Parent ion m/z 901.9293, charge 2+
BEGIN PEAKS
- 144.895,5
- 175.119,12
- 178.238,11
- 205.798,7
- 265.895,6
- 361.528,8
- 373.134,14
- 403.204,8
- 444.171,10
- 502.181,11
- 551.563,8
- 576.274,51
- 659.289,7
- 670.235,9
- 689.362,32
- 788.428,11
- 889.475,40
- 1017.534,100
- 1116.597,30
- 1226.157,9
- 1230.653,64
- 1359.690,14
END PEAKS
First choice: AADDAENVQTVIANTDR 0.99
Mods: none; Calculated monoisotopic mass: 1801.8442 Da
Matched peaks:
175.119 y1
373.134 b4
444.171 b5
576.274 y5
670.235 b7-NH3
689.362 y6
788.428 y7
889.475 y8
1017.534 y9
1116.597 y10
1230.653 y11
1359.690 y12

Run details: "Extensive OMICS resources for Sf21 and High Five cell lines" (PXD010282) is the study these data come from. Species listed for the study: Spodoptera frugiperda and Trichoplusia ni. Conditions of this sample: strain: High Five; material: cells; extract: tryptic peptides, high pH reversed-phase prefractionated; method: MaxQuant Andromeda peak list, HCD FTMS. The protease here was trypsin. Fragment m/z values are singly charged equivalents where a charge could be assigned, and as recorded otherwise.